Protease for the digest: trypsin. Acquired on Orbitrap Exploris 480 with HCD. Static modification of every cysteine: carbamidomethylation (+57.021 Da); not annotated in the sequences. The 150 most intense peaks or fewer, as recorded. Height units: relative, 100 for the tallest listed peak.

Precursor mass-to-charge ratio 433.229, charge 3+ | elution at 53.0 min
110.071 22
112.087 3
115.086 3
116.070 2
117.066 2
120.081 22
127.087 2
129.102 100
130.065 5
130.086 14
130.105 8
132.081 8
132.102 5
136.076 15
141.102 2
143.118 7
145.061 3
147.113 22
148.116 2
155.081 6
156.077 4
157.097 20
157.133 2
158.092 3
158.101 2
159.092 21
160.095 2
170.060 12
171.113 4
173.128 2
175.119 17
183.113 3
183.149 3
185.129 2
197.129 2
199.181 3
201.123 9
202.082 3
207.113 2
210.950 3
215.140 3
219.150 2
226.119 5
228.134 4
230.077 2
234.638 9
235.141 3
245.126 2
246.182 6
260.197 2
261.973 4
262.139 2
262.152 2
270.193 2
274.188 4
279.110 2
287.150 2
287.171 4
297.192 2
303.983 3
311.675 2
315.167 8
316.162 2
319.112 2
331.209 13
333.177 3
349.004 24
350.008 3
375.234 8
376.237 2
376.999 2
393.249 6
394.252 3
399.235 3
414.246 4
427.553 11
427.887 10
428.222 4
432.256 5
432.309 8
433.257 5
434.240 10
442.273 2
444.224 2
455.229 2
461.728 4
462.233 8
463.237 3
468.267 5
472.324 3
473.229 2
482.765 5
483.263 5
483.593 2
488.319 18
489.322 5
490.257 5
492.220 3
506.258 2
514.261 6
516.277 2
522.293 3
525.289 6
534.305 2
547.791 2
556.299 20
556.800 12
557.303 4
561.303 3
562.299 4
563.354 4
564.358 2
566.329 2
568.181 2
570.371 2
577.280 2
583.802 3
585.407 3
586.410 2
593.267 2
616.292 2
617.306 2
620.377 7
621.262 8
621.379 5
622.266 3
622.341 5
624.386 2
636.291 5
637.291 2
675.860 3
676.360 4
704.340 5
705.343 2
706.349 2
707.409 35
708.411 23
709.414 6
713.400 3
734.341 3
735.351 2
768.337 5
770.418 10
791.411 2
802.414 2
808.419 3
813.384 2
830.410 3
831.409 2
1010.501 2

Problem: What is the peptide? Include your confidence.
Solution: WFRWPGHGVR
Confidence: confident, 99%

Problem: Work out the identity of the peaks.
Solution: [(110.07, "imm. H"), (112.09, "imm. R-NH3"), (120.08, "imm. F"), (158.09, "y1-NH3"), (159.09, "imm. W"), (160.10, "imm. W M+1"), (175.12, "y1"), (234.64, "y4²⁺"), (235.14, "y4²⁺ M+1"), (274.19, "y2"), (311.68, "y6²⁺"), (331.21, "y3"), (427.55, "precursor-NH3³⁺"), (427.89, "precursor-NH3³⁺ M+1"), (428.22, "precursor-NH3³⁺ M+2"), (468.27, "y4"), (473.23, "b3-NH3"), (482.77, "y8²⁺"), (483.26, "y8²⁺ M+1"), (490.26, "b3"), (525.29, "y5"), (547.79, "y9-NH3²⁺"), (556.30, "y9²⁺"), (556.80, "y9²⁺ M+1"), (557.30, "y9²⁺ M+2"), (622.34, "y6"), (802.41, "a6"), (808.42, "y7"), (813.38, "b6-NH3"), (830.41, "b6"), (831.41, "b6 M+1")]
Probable second peptide in the scan: GVSGGLFVK, 2+, precursor 432.25. Ions: y1 147.11, b2 157.10, y2 246.18, y3 393.25, y5 563.35, y6 620.38, y7 707.41